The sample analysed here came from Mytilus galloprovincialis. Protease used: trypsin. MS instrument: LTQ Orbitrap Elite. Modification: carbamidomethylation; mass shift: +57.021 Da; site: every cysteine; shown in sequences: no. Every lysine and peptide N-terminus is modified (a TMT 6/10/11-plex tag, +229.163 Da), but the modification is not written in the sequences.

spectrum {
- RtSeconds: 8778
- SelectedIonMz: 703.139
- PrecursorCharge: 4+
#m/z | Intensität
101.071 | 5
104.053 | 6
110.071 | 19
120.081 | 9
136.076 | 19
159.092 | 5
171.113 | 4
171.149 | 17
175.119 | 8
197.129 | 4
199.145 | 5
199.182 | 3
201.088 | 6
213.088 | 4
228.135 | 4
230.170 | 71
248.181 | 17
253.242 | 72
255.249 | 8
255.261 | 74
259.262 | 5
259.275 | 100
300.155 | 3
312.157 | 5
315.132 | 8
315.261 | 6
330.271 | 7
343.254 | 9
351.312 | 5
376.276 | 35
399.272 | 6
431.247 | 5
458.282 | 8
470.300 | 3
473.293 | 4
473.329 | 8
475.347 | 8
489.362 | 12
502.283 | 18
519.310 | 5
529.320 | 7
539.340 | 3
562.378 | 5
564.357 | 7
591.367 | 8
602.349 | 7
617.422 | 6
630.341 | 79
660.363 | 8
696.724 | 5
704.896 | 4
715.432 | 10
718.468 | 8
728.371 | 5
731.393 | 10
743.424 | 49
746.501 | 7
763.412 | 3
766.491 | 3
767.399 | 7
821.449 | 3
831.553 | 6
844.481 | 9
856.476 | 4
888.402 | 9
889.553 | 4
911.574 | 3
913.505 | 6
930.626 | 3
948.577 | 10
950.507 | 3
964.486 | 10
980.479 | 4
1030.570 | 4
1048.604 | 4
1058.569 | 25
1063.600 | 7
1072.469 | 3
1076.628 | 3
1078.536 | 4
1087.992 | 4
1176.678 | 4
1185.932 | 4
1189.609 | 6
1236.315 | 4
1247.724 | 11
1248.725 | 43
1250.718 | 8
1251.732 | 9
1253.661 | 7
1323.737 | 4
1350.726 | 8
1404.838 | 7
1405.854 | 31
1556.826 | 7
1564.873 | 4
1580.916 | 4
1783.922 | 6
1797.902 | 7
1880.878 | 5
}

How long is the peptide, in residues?
22 residues in total.

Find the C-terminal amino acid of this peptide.
Lysine [K].

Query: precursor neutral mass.
It is 2808.527 Da, since (m/z − 1.00728) × 4 gives that value.

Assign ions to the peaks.
y1 +K at 376.276 | y3 +SQ at 591.367 | y5 +GD at 763.412 | y8 +GGS at 964.486 | y10++ +SK at 704.896 | b3 +SGG at 431.247 | b4 +A at 502.283 | b5 +Q at 630.341 | b6 +L at 743.424 | b9 +LSD at 1058.569 | b10 +M at 1189.609 | a5 at 602.349 | a6 at 715.432 | a9 at 1030.570 | Imm-Q at 101.071 | Imm-M at 104.053 | intact tag at 230.170

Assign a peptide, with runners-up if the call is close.
1. SGGAQLLSDMIVSKGGSGDSQK - 99%

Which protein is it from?
Uncharacterized protein (MGAL_10B077567, A0A8B6HIW0), residues 446 to 467; it is shared, with other genes numbering 1.

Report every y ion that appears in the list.
y1, y3, y5, y8 and y10.